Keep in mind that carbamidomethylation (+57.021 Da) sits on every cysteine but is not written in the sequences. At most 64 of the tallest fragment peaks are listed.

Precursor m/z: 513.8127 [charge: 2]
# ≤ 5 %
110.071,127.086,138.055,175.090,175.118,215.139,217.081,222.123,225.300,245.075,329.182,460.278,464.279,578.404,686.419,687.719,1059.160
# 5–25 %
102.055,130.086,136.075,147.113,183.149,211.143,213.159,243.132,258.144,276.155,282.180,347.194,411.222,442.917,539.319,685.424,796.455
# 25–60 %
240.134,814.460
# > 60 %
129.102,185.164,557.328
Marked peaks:
y1 147.113
y2 276.155
y3 347.194
y4 460.278
y5 557.328
y6 685.424
y7 814.460
y8++ 464.279
b2 213.159
y1-H2O 129.102
y1-NH3 130.086
y2-H2O 258.144
y3-H2O 329.182
y5-H2O 539.319
y7-H2O 796.455
a2 185.164
internal PI-CO 183.149
internal PI 211.143
internal IE-CO 215.139
internal IE 243.132
internal PIA 282.180
internal PIAE 411.222
immonium E 102.055
Candidate: VIEKPIAEK, 99%
PTMs: none; Elemental formula: C47H83N11O14; Monoisotopic mass: 1025.6121 Da; Precursor mass error: -1.2 ppm; Explained intensity: 84%; Residues whose order the peaks leave open: none

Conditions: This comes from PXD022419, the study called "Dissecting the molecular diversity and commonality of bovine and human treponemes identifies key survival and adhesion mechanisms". Experimental condition: material: cell pellet. Digested with trypsin. Instrument of acquisition: Q Exactive.